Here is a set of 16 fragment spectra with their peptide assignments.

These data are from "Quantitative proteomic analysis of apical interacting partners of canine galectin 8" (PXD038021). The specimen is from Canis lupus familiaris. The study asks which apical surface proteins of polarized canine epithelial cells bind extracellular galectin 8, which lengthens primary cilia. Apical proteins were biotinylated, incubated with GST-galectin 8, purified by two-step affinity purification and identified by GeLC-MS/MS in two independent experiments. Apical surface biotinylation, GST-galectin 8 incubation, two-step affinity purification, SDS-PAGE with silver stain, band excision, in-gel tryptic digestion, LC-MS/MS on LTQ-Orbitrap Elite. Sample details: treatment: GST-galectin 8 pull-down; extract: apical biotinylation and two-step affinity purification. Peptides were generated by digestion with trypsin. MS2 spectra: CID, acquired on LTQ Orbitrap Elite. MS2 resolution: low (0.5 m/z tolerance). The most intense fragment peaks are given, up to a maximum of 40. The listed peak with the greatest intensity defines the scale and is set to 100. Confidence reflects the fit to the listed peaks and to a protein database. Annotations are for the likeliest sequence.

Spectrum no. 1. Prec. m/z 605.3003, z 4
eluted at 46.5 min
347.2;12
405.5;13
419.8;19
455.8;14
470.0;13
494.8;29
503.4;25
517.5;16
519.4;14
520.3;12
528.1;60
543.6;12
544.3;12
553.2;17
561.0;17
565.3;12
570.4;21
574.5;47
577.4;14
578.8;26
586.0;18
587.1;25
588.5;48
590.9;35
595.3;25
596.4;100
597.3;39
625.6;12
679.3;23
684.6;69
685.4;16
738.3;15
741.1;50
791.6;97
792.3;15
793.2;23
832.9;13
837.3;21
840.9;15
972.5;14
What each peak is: y11++ = 684.6, y12++ = 741.1, y13++ = 791.6, y13+++ = 528.1, y14++ = 840.9, b7 = 738.3, b8 = 837.3, b9++ = 470.0, b11++ = 590.9, b10-H2O++ = 517.5
Matches: {"LDHSATIVTIEDEDENKFVSR": "strong"}
Mods: none
Formula: C103H164N28O39
Intensity explained: 36%
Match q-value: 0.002
Residues whose order the peaks leave open: L1-I7, D12-R21

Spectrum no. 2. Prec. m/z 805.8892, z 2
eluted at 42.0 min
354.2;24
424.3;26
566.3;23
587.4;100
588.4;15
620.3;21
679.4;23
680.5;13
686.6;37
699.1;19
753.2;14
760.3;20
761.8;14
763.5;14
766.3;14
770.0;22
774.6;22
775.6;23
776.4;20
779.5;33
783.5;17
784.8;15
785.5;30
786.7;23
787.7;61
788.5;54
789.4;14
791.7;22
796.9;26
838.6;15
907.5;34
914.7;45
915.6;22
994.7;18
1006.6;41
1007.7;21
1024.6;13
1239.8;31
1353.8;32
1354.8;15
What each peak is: y3 = 424.3, y4 = 587.4, y5 = 686.6, y6 = 785.5, y7 = 914.7, y10 = 1239.8, y10++ = 620.3, y11 = 1353.8, b9 = 1024.6, b3-H2O = 354.2, b5-H2O = 566.3, b6-H2O = 679.4, b8-H2O = 907.5, b9-H2O = 1006.6, parent-H2O++ = 796.9, y4 isotope = 588.4, y7 isotope = 915.6, y11 isotope = 1354.8
Matches: {"EQNPDIEVVYYNK": "very strong"}
Mods: none
Formula: C72H107N17O25
Intensity explained: 53%
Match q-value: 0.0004
Residues whose order the peaks leave open: E1-Q2, P4-I6, Y11-K13

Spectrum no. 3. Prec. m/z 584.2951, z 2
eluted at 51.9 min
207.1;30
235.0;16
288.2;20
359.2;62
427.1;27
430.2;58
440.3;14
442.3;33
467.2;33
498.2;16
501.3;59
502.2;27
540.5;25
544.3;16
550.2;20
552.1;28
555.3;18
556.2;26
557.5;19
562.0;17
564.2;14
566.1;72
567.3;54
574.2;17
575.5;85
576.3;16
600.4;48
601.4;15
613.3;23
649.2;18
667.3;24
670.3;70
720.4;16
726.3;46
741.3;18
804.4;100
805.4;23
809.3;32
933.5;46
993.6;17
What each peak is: y2 = 288.2, y3 = 359.2, y4 = 430.2, y5 = 501.3, y6 = 600.4, y8 = 804.4, y9 = 933.5, y9++ = 467.2, b2 = 235.0, b6 = 667.3, b8 = 809.3, b5-H2O = 550.2, b6-H2O = 649.2, a2 = 207.1, parent-H2O++ = 575.5, y6 isotope = 601.4, y8 isotope = 805.4
Matches: {"SFEGM(+15.99)VAAALR": "very strong"}
Mods: oxidation on M5
Formula: C50H82N14O16S
Intensity explained: 52%
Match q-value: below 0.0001
Residues whose order the peaks leave open: S1-F2, G4-M5, L10-R11

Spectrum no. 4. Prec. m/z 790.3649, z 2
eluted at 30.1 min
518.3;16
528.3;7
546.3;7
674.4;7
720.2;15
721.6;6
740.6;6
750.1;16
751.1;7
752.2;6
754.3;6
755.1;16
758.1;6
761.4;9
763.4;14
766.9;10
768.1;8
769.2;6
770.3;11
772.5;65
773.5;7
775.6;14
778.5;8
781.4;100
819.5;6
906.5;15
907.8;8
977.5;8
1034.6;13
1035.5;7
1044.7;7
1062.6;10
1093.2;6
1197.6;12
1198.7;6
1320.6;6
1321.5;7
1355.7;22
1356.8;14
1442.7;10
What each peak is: y6 = 720.2, y7 = 819.5, y8 = 906.5, y9 = 977.5, y10 = 1034.6, y11 = 1197.6, y13 = 1355.7, y14 = 1442.7, b5 = 546.3, b7 = 674.4, b8 = 761.4, b11 = 1062.6, b13 = 1320.6, b5-H2O = 528.3, y4 or a5 = 518.3, parent-H2O++ = 781.4, y10 isotope = 1035.5, y11 isotope = 1198.7, y13 isotope = 1356.8
Matches: {"HSSAYGASVSDEELK": "very strong"}
Mods: none
Formula: C66H102N18O27
Intensity explained: 55%
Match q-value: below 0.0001
Residues whose order the peaks leave open: S3-A4, S10-D11, L14-K15

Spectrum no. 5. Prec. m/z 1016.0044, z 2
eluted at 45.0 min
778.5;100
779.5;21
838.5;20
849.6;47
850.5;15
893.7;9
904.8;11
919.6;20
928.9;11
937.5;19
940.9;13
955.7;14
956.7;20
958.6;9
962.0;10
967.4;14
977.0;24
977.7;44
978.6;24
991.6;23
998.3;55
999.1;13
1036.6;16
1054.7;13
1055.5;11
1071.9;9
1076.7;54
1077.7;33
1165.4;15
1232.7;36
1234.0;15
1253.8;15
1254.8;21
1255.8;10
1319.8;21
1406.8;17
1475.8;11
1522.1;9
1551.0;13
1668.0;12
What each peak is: y7 = 778.5, y8 = 849.6, y9 = 977.7, y10 = 1076.7, y12 = 1232.7, y13 = 1319.8, y14 = 1406.8, y16 = 1551.0, b10 = 955.7, b11 = 1054.7, b13 = 1253.8, b17 = 1668.0, y15-H2O = 1475.8, b9-H2O = 838.5, b10-H2O = 937.5, b11-H2O = 1036.6, y7 isotope = 779.5, y8 isotope = 850.5, y9 isotope = 978.6, y10 isotope = 1077.7
Matches: {"FVYAGSSSGVVQAPVAFC(+57.02)GK": "strong"}
Mods: carbamidomethylation on C18
Formula: C92H139N23O27S
Intensity explained: 63%
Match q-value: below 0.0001
Residues whose order the peaks leave open: F1-A4, G5-S6, G9-V10, P14-F17, C18-K20

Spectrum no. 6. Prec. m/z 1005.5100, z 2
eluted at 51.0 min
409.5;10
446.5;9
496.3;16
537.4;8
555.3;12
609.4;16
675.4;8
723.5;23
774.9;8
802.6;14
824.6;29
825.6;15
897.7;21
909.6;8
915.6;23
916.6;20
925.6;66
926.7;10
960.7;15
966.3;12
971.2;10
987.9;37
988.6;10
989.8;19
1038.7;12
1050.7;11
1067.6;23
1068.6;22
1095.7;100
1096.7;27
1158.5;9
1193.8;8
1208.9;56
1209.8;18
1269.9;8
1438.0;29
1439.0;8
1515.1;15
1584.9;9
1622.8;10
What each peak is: y3 = 409.5, y4 = 496.3, y5 = 609.4, y6 = 723.5, y7 = 824.6, y8 = 925.6, y9 = 1038.7, y10 = 1095.7, y11 = 1208.9, y13 = 1438.0, b8 = 802.6, b9 = 915.6, b15 = 1515.1, b6-H2O = 555.3, b9-H2O = 897.7, b11-H2O = 1067.6, b16-NH3 = 1584.9, y7 isotope = 825.6, y8 isotope = 926.7, y10 isotope = 1096.7, y11 isotope = 1209.8, y13 isotope = 1439.0
Matches: {"DEGASITQLGITTNLSAYR": "very strong"}
Mods: none
Formula: C85H140N24O32
Intensity explained: 70%
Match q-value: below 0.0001
Residues whose order the peaks leave open: D1-I6, T7-Q8, A17-R19

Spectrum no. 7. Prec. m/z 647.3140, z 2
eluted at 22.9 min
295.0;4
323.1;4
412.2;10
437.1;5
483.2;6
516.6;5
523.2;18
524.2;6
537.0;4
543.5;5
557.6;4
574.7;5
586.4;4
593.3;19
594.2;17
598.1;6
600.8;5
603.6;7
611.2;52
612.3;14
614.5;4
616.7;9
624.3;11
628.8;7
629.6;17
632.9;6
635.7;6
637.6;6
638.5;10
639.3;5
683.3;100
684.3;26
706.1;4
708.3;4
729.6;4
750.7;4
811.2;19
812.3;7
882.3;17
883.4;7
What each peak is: y7 = 683.3, y8 = 811.2, y9 = 882.3, b5 = 412.2, b6 = 483.2, b7 = 611.2, b8 = 708.3, b4-H2O = 323.1, b7-H2O = 593.3, parent-H2O++ = 638.5, b7 isotope = 612.3, y7 isotope = 684.3, y8 isotope = 812.3, y9 isotope = 883.4
Matches: {"GPDAAAQPPGGAER": "strong"}
Mods: none
Formula: C53H84N18O20
Intensity explained: 62%
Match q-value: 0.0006
Residues whose order the peaks leave open: G1-A5, P9-R14

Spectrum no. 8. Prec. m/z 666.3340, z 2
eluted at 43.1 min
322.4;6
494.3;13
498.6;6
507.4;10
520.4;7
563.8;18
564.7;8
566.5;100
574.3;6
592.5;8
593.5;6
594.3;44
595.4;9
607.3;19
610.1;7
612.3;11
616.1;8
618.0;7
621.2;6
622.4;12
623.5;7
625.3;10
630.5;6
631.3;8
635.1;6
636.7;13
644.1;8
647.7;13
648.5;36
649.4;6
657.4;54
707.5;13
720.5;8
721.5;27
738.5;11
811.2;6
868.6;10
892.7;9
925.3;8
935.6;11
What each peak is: y4 = 507.4, y5 = 594.3, y6 = 707.5, y10++ = 566.5, b6 = 625.3, b7 = 738.5, b5-H2O = 494.3, b6-H2O = 607.3, b7-H2O = 720.5, y8 or b9-H2O = 935.6, parent-H2O++ = 657.4, y5 isotope = 595.4
Matches: {"EAPVDLLSQM(+15.99)GR": "strong"}
Mods: oxidation on M10
Formula: C55H94N16O20S
Intensity explained: 52%
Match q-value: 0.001
Residues whose order the peaks leave open: E1-A2, P3-L6, Q9-R12

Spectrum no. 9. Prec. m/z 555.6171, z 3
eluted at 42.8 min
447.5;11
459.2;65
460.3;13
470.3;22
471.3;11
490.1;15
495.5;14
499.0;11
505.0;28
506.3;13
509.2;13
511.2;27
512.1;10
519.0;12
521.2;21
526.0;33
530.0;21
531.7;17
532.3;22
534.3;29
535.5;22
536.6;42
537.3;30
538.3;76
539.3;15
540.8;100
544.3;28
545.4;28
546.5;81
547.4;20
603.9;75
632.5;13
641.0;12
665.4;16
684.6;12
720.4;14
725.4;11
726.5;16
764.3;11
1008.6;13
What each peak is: y4 = 459.2, b6 = 537.3, b7 = 665.4, b8 = 764.3, b9++ = 447.5, b10 = 1008.6, b10++ = 505.0, b12++ = 603.9, b13++ = 632.5, b11-H2O++ = 545.4, y4 isotope = 460.3
Matches: {"AHAAEGQVEDVVGNLR": "strong"}
Mods: none
Formula: C69H113N23O25
Intensity explained: 29%
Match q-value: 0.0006
Residues whose order the peaks leave open: A1-G6, N14-R16

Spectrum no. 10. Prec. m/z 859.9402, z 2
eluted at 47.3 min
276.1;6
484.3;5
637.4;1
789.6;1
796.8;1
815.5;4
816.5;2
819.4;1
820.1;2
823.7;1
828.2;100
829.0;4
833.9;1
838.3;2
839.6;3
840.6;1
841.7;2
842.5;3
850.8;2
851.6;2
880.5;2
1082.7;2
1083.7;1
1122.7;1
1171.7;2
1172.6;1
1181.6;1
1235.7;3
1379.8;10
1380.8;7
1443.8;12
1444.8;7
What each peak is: y2 = 276.1, y5 = 637.4, y10 = 1235.7, b4 = 484.3, b7 = 839.6, b9 = 1082.7, b12 = 1443.8, b7 isotope = 840.6, b9 isotope = 1083.7, b12 isotope = 1444.8
Matches: {"IRVDILENEVM(+15.99)DTR": "strong"}
Mods: oxidation on M11
Formula: C71H123N21O26S
Intensity explained: 21%
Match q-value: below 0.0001
Residues whose order the peaks leave open: I1-D4, I5-E7, N8-E9, V10-D12, T13-R14

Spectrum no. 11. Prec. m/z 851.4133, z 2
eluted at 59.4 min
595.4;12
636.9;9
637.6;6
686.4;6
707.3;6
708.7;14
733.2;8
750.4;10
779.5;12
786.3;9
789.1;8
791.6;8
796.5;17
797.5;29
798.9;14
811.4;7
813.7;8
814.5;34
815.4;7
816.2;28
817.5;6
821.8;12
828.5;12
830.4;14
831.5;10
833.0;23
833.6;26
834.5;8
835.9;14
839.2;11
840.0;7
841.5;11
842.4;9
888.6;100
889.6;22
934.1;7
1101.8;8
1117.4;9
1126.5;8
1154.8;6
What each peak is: y4 = 595.4, y6 = 791.6, y7 = 888.6, y9 = 1101.8, b7 = 814.5, b7-H2O = 796.5, b7-NH3 = 797.5, b7 isotope = 815.4, y7 isotope = 889.6
Matches: {"EDLNENVPPVSFWR": "strong"}
Mods: none
Formula: C77H112N20O24
Intensity explained: 41%
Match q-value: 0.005
Residues whose order the peaks leave open: E1-E5, N6-V7, P9-V10, S11-R14

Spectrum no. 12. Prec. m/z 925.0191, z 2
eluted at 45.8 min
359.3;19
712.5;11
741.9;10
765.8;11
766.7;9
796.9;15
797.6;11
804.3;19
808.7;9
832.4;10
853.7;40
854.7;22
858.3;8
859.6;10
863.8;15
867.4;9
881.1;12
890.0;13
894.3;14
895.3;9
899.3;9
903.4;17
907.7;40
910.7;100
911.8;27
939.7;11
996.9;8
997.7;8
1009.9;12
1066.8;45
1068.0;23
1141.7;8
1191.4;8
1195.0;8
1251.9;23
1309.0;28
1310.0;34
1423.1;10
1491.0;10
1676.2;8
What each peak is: y3 = 359.3, y7 = 796.9, y8 = 853.7, y9 = 910.7, y10 = 1009.9, y11 = 1066.8, y13 = 1195.0, y14 = 1251.9, y15 = 1309.0, y18++ = 804.3, b8 = 712.5, b11 = 939.7, b12 = 996.9, b17 = 1491.0, y19-H2O++ = 859.6, b9-H2O = 765.8, y8 isotope = 854.7, y9 isotope = 911.8
Matches: {"LEGQLGGGAGVGGPQLVALR": "very strong"}
Mods: none
Formula: C80H137N25O25
Intensity explained: 59%
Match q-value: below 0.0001
Residues whose order the peaks leave open: L1-E2, G3-L5, P14-V17, A18-R20

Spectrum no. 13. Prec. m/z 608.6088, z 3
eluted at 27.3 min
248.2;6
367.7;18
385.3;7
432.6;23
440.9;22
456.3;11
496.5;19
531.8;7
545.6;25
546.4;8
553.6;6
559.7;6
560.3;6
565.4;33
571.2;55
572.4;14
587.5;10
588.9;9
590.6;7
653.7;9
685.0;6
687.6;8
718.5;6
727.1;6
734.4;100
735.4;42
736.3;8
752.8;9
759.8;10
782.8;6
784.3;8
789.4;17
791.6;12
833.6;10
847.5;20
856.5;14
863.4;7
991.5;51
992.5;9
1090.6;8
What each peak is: y2 = 248.2, y3 = 385.3, y4 = 456.3, y5 = 571.2, y6 = 734.4, y6++ = 367.7, y7 = 833.6, y9++ = 545.6, y11++ = 653.7, y12++ = 727.1, y13++ = 791.6, b7 = 863.4, b7++ = 432.6, b8 = 991.5, b8++ = 496.5, b9 = 1090.6, b11++ = 685.0, y5 isotope = 572.4, y6 isotope = 735.4, b8 isotope = 992.5
Matches: {"(+42.01)-AEEM(+15.99)SEKQVYDAHTK": "very strong"}
Mods: acetylation on the N-terminus and oxidation on M4
Formula: C76H118N20O30S
Intensity explained: 67%
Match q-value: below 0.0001
Residues whose order the peaks leave open: A1-E2, S5-E6, T14-K15

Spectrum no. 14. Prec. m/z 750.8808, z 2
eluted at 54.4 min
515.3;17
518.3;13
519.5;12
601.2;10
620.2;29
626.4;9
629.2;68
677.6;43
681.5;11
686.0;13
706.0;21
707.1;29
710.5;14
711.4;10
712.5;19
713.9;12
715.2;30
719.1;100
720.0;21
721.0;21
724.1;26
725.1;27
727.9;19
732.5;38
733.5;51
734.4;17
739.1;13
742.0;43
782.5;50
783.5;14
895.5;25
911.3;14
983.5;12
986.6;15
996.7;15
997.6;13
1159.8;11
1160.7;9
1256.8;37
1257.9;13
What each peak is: y4 = 518.3, y5 = 681.5, y6 = 782.5, y7 = 895.5, y8 = 996.7, y9 = 1159.8, y10 = 1256.8, y10++ = 629.2, y11++ = 677.6, b8 = 983.5, parent-H2O++ = 742.0, y6 isotope = 783.5, y9 isotope = 1160.7, y10 isotope = 1257.9
Matches: {"M(+15.99)PPYTITYFPVR": "very strong"}
Mods: oxidation on M1
Formula: C72H105N15O18S
Intensity explained: 38%
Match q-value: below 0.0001
Residues whose order the peaks leave open: F9-R12

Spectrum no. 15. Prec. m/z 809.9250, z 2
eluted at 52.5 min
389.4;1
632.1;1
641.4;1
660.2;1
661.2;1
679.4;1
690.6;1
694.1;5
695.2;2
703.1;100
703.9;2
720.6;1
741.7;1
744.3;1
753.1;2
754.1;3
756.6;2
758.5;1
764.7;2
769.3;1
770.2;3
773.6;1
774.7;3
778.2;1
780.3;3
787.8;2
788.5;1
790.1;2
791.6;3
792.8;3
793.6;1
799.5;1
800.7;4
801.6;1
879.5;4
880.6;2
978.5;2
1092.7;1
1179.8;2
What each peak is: y6 = 764.7, y7 = 879.5, y10 = 1179.8, y12++ = 703.1, y12-H2O++ = 694.1, y7 isotope = 880.6
Matches: {"ITPQSNVDFDLTLR": "very strong"}
Mods: none
Formula: C71H115N19O24
Intensity explained: 66%
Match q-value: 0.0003
Residues whose order the peaks leave open: I1-T2, P3-Q4, S5-V7, F9-R14

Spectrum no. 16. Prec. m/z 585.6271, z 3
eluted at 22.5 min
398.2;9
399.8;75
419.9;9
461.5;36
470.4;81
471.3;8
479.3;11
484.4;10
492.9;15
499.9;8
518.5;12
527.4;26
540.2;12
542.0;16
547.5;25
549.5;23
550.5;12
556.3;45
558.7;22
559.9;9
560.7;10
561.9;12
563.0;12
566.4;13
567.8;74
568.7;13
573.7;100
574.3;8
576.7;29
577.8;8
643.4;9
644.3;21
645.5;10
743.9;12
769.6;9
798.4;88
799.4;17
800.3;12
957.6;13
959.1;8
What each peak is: y6 = 644.3, y8 = 798.4, y8++ = 399.8, b8 = 769.6, b10 = 957.6, b10++ = 479.3, b12++ = 556.3, b9-H2O++ = 419.9, b10-H2O++ = 470.4, y5 or b12-H2O++ = 547.5, y8 isotope = 799.4
Matches: {"QKGEGTPASTPGPTEAAR": "strong"}
Mods: none
Formula: C72H119N23O28
Intensity explained: 42%
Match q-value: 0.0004
Residues whose order the peaks leave open: Q1-A8, S9-T10, P11-G12, P13-R18